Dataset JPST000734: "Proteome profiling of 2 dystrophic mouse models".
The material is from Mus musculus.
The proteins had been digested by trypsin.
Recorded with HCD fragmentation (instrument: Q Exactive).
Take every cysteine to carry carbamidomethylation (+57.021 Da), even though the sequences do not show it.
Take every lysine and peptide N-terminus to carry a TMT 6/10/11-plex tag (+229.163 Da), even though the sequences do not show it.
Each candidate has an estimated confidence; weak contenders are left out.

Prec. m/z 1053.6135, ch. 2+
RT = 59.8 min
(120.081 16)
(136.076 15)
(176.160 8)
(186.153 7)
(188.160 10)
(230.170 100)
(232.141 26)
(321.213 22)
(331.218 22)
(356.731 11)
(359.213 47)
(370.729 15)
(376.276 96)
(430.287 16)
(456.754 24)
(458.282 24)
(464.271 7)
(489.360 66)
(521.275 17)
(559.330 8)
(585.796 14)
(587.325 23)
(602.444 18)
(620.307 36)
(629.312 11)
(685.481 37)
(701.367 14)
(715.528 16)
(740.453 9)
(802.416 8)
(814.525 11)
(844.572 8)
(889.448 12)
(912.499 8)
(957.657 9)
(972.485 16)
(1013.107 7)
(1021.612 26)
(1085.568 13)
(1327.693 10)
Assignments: [(230.170, "whole tag"), (376.276, "y1"), (489.360, "y2"), (359.213, "b1"), (1021.612, "prec-CH4SO^2"), (458.282, "b2"), (587.325, "b3"), (331.218, "a1"), (602.444, "y3"), (715.528, "y4"), (972.485, "b7-CH4SO"), (430.287, "a2"), (701.367, "b4"), (1085.568, "b8-CH4SO"), (889.448, "b6"), (1327.693, "b10-CH4SO"), (957.657, "y6"), (802.416, "b5"), (844.572, "y5"), (559.330, "a3")]
Possible sequences:
#1 EVENTSM(+15.99)ILELIIK (0.99)
PTMs: oxidation on M7
Calculated monoisotopic mass: 2105.2059 Da
Species: Mus musculus
Neutral mass: 2105.212 Da